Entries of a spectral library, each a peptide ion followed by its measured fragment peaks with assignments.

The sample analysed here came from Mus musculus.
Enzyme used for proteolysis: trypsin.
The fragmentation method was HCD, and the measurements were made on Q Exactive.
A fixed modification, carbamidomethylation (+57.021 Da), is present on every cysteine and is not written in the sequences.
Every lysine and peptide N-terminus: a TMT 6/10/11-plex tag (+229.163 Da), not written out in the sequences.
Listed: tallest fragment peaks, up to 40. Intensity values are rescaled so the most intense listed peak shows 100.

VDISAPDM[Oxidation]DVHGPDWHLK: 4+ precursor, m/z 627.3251
110.07	100	H immonium
120.08	17	?
136.08	11	?
159.09	18	W immonium
175.12	10	?
185.09	7	PD-CO internal
195.09	11	HG internal
213.09	19	PD internal
222.10	6	?
230.17	47	whole tag
237.13	6	VH internal
248.18	22	?
270.11	7	GPD internal
301.24	6	a1
313.71	23	y3++
324.15	11	WH internal
329.24	9	b1
376.28	76	y1
398.24	12	y4-NH3++
406.75	10	y4++
407.17	13	HGPD internal
411.15	8	?
444.26	49	b2
475.15	10	PDM[Oxidation]D internal
489.36	69	y2
541.30	18	y7++
542.33	7	?
557.35	23	b3
599.42	8	?
609.83	16	y8++
644.38	43	b4
659.36	7	y9++
687.42	9	a5
697.41	9	b5-H2O
715.42	34	b5
812.50	8	y4
927.50	9	b7
1024.58	7	y6
1081.59	11	y7
1125.56	9	b9-CH4SO
Posterior probability: 99%

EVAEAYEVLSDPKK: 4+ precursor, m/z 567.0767
102.06	15	E immonium
110.07	48	?
120.08	11	?
136.08	73	Y immonium
159.09	10	?
201.12	5	LS internal
230.17	35	whole tag
248.18	41	?
293.11	8	YE internal
359.21	8	b1
376.28	30	y1
415.29	10	?
415.80	100	y3++
456.94	6	?
457.27	9	?
473.31	6	y4++
477.32	21	?
480.79	7	?
504.62	7	?
516.83	25	y5++
523.34	9	?
529.32	11	b3
537.33	10	?
545.66	6	?
573.37	24	y6++
574.69	5	?
616.37	8	?
616.88	11	?
622.90	12	y7++
624.39	12	?
630.37	11	?
630.87	13	?
658.36	33	b4
673.46	6	?
675.47	5	?
676.47	8	?
687.42	6	y8++
729.40	43	b5
892.46	11	b6
1021.50	15	b7
Posterior probability: 99%

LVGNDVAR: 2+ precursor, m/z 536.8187
110.07	4	?
112.09	9	R-NH3 immonium
114.07	9	?
115.09	7	?
116.07	9	?
157.11	4	y1-H2O
158.09	21	y1-NH3
171.11	4	VA internal
173.15	3	?
175.12	89	y1
186.15	3	?
188.16	5	?
229.13	17	y2-NH3
230.17	63	whole tag
246.16	9	y2
248.18	15	?
287.10	7	GND internal
315.26	20	a1
328.20	5	y3-NH3
343.25	35	b1
345.22	70	y3
386.17	11	VGND internal
414.33	5	a2
442.32	24	b2
499.34	8	b3
528.30	3	prec-NH3++
613.39	14	b4
631.31	12	y6
656.43	5	?
728.41	100	b5
730.38	24	y7
799.49	3	a6
827.48	13	b6
843.47	11	?
897.48	6	?
898.51	4	?
900.49	6	?
914.50	19	?
915.50	38	?
917.51	25	?
Posterior probability: 99%

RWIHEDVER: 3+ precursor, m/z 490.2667
102.06	11	E immonium
110.07	100	H immonium
112.09	12	R-NH3 immonium
115.09	8	?
116.07	13	?
120.08	8	?
136.08	59	?
158.09	13	y1-NH3
159.09	13	W immonium
175.12	72	y1
193.64	10	b1++
230.17	21	whole tag
248.18	27	?
264.17	7	?
272.68	7	?
329.22	9	?
344.25	10	?
356.19	7	?
369.24	12	?
376.28	20	?
386.27	8	b1
389.24	9	?
392.68	11	y6++
397.75	15	?
403.23	36	y3
411.75	11	b4++
476.27	8	b5++
484.59	10	prec-NH3+++
505.32	10	?
516.30	24	?
518.26	17	y4
525.27	12	b6-NH3++
527.33	8	?
533.78	62	b6++
555.32	25	b2-NH3
602.37	8	?
615.37	10	?
647.30	30	y5
668.41	22	b3-NH3
784.36	16	y6
Posterior probability: 99%

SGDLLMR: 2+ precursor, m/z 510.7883
102.06	10	?
104.05	28	M immonium
110.07	56	?
112.09	14	R-NH3 immonium
115.09	10	?
116.07	13	?
120.08	16	?
136.08	7	?
157.11	5	y1-H2O
158.09	27	y1-NH3
173.15	6	?
174.07	16	?
175.09	5	?
175.12	98	y1
186.15	5	?
188.16	7	?
217.14	5	?
230.17	66	whole tag
248.18	49	?
289.13	20	y2-NH3
289.21	6	a1
306.16	5	y2
317.20	7	b1
344.21	7	?
376.28	21	?
415.25	9	?
417.27	6	?
430.29	10	?
489.25	100	b3
532.33	53	y4
574.34	6	a4
602.33	66	b4
687.42	11	a5
715.42	39	b5
791.40	10	?
848.43	7	?
862.44	10	?
863.44	23	?
865.45	17	?
866.45	20	?
Posterior probability: 98%

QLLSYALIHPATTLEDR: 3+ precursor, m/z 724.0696
110.07	100	H immonium
120.08	7	?
136.08	32	Y immonium
141.10	5	PA-CO internal
158.09	4	y1-NH3
159.09	11	?
166.06	4	?
169.10	5	PA internal
175.12	33	y1
230.17	17	whole tag
235.12	8	HP internal
248.18	6	?
270.14	4	PAT internal
288.14	4	?
290.15	14	y2
358.23	11	b1
365.71	6	?
376.27	8	?
408.74	7	?
454.26	11	?
463.31	10	?
471.31	12	b2
511.26	6	y9-H2O++
567.34	9	?
584.40	15	b3
653.42	12	b4-H2O
671.43	21	b4
730.41	7	?
734.37	8	y6
777.46	6	?
805.40	9	y7
816.48	9	b5-H2O
834.49	22	b5
877.46	4	?
884.44	5	y8-H2O
902.46	59	y8
905.53	51	b6
1018.61	31	b7
1039.51	10	y9
1131.70	6	b8
Posterior probability: 99%